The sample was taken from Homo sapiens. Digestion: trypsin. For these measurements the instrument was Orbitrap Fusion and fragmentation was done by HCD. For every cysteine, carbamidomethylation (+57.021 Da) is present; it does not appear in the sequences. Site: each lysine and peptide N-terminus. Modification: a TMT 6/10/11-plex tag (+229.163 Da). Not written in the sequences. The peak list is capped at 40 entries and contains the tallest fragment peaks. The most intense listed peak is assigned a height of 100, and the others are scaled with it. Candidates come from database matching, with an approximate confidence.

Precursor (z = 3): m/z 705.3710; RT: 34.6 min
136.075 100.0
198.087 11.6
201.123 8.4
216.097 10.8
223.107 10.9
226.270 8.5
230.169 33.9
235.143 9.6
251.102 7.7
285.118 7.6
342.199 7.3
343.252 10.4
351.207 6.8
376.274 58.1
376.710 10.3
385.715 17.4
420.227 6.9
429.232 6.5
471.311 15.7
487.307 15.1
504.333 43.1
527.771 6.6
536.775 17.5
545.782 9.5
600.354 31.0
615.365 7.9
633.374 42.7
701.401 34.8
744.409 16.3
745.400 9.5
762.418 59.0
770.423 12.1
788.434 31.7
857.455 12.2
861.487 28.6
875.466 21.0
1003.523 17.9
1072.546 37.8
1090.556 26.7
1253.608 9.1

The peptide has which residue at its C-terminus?
Lysine (K).

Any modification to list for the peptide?
No reportable modification.

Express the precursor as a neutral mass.
From (m/z − 1.00728) × 3 we get 2113.091 Da.

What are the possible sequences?
  LQETSSQSYVEEQK - 0.99

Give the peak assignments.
[(376.274, "y1"), (504.333, "y2"), (633.374, "y3"), (762.418, "y4"), (861.487, "y5"), (343.252, "b1"), (471.311, "b2"), (600.354, "b3"), (701.401, "b4"), (788.434, "b5"), (875.466, "b6"), (1003.523, "b7"), (1090.556, "b8"), (1253.608, "b9"), (487.307, "y2-NH3"), (615.365, "y3-H2O"), (744.409, "y4-H2O"), (770.423, "b5-H2O"), (857.455, "b6-H2O"), (1072.546, "b8-H2O"), (198.087, "SQ-H2O internal"), (216.097, "SQ internal"), (223.107, "SY-CO internal"), (251.102, "SY internal"), (136.075, "Imm-Y"), (230.169, "tag ion")]

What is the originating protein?
Protein KRI1 homolog (KRI1, Q8N9T8), residues 145 to 158.

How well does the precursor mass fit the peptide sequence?
m/z calculated: 705.3721. Resulting error: -1.6 ppm.

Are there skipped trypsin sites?
No missed cleavages.

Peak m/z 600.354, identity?
The ion at m/z 600.354 is b3, corresponding to the first 3 residues (LQE), charge 1+.